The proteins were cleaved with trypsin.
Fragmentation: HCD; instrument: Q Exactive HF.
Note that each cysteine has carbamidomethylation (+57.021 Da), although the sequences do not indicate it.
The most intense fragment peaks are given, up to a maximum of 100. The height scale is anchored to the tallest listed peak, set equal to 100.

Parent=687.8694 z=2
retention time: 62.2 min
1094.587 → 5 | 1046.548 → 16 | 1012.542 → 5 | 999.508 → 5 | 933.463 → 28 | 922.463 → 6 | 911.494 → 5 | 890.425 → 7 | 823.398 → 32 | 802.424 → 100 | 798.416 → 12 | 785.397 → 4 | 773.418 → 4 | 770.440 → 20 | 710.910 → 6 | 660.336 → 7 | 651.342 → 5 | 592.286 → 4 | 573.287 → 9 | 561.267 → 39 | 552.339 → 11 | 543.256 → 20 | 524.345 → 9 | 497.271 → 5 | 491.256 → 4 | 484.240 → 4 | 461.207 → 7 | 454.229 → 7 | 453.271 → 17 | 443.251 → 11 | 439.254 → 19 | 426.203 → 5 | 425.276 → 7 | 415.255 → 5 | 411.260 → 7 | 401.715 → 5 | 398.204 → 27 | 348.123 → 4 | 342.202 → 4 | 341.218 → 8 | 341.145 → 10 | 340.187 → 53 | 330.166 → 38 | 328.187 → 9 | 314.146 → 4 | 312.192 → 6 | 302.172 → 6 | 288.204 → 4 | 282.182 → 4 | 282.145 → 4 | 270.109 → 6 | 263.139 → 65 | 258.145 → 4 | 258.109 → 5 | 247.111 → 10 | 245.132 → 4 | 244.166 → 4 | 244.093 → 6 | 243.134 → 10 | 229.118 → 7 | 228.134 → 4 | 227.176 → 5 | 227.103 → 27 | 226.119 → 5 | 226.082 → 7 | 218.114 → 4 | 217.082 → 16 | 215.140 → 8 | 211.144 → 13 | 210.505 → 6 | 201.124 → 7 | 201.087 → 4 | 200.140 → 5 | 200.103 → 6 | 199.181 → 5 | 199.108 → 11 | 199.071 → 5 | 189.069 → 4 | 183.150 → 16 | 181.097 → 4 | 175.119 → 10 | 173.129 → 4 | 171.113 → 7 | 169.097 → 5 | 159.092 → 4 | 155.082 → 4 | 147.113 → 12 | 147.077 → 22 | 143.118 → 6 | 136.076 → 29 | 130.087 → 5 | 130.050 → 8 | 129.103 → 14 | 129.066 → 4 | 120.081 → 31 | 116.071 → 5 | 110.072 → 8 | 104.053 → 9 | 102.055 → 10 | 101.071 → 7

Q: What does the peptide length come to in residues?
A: 12 residues in total.

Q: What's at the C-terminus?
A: That is phenylalanine (F).

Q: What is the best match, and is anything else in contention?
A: LPEIVPGDKYPF
Confidence: near certain
Other possibilities: none in contention

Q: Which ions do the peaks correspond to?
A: 102.055: Imm-E; 120.081: Imm-F; 136.076: Imm-Y; 183.150: a(2); 211.144: b(2); 263.139: y(2); 270.109: PGD internal; 312.192: a(3); 340.187: b(3); 342.202: EIV internal; 398.204: PGDK internal; 425.276: a(4); 426.203: y(3); 439.254: PEIV internal; 453.271: b(4); 524.345: a(5); 552.339: b(5); 561.267: PGDKY internal; 823.398: y(7); 922.463: y(8); 1094.587: b(10)-H2O

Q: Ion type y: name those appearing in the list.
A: y2, y3, y7 and y8.